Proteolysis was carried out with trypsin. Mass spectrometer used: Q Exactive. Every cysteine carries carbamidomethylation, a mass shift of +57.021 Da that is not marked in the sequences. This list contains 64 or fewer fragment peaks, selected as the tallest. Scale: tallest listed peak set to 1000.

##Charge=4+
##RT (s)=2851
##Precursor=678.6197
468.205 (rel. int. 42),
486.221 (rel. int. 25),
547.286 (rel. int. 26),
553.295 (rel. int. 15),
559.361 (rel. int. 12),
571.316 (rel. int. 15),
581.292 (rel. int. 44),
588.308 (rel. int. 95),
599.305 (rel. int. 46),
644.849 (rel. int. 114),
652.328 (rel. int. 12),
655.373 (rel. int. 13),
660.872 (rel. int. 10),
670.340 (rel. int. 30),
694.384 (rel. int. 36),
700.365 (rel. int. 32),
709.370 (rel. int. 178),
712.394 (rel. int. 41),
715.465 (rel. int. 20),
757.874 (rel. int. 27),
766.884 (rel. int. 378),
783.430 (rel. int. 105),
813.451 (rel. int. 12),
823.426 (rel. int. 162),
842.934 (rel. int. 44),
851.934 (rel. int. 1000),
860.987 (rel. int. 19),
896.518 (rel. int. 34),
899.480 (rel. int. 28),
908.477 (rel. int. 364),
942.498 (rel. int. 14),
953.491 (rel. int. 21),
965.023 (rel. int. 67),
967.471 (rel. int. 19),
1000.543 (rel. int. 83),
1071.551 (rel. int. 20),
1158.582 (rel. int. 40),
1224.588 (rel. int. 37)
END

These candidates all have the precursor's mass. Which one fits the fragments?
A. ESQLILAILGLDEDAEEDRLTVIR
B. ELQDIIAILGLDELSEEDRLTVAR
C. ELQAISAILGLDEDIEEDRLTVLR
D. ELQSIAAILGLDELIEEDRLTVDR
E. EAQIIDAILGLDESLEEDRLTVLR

ELQDIIAILGLDELSEEDRLTVAR (B). Number of matched b and y ions: 1 for A, 16 for B, 0 for C, 1 for D and 1 for E.

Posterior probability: 0.99
Annotated peaks:
- 468.21: b(4)-H2O
- 486.22: b(4)
- 559.36: y(5)
- 581.29: b(5)-H2O
- 588.31: y(10)^2
- 599.31: b(5)
- 644.85: y(11)^2
- 694.38: b(6)-H2O
- 700.37: y(12)-H2O^2
- 709.37: y(12)^2
- 712.39: b(6)
- 715.47: y(6)
- 757.87: y(13)-H2O^2
- 766.88: y(13)^2
- 783.43: b(7)
- 813.45: y(7)-NH3
- 823.43: y(14)^2
- 842.93: y(15)-H2O^2
- 851.93: y(15)^2
- 896.52: b(8)
- 899.48: y(16)-H2O^2
- 908.48: y(16)^2
- 942.50: y(8)-NH3
- 965.02: y(17)^2
- 1000.54: y(18)^2
- 1071.55: y(9)-NH3
- 1158.58: y(10)-NH3